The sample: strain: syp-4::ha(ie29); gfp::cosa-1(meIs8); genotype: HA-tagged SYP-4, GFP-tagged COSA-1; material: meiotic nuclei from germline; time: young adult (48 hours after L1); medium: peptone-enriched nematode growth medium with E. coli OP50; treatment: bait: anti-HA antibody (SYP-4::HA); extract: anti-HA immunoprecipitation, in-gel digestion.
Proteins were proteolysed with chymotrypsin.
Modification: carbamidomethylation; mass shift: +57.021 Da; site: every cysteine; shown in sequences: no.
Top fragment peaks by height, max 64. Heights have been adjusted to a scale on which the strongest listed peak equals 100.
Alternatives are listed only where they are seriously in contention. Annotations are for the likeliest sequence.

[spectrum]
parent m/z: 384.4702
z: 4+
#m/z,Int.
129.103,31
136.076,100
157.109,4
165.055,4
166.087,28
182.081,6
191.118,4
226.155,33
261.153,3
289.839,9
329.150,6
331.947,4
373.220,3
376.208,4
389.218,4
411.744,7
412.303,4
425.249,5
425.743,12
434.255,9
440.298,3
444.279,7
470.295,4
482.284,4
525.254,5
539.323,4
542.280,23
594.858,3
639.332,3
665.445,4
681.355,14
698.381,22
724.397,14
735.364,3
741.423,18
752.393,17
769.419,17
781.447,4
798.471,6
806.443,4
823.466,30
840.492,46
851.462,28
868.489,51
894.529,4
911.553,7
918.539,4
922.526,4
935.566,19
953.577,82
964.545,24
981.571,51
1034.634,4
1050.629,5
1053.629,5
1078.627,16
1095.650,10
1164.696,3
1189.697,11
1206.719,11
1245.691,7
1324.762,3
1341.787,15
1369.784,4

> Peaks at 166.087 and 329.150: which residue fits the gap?
The gap comes to 163.063. The residue that fits is tyrosine (Y), residue mass 163.063.

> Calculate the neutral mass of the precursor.
1533.852 Da, i.e. (m/z − 1.00728) × 4.

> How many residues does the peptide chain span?
Peptide length = 12 residues.

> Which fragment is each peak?
166.087 y1+ +F; 329.150 y2+ +Y; 157.109 b2++ +RR; 542.280 b4+ +ND; 698.381 b5+ +R; 769.419 b6+ +A; 868.489 b7+ +V; 981.571 b8+ +L; 1078.627 b9+ +P; 1206.719 b10+ +K; 1369.784 b11+ +Y; 525.254 b4-NH3+; 681.355 b5-NH3+; 752.393 b6-NH3+; 376.208 b6-H2O++; 851.462 b7-NH3+; 425.743 b7-H2O++; 964.545 b8-NH3+; 482.284 b8-H2O++; 1189.697 b10-NH3+; 594.858 b10-H2O++; 741.423 a6+; 840.492 a7+; 953.577 a8+; 1050.629 a9+; 1341.787 a11+; 226.155 internal PK; 389.218 internal PKY; 440.298 internal RAVL; 136.076 imm Y

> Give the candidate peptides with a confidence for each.
RRNDRAVLPKYF
Confidence: 99%

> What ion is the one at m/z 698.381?
You are looking at b5+ at m/z 698.381, which corresponds to the first 5 residues (RRNDR), charge 1+.

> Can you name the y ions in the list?
y1 and y2.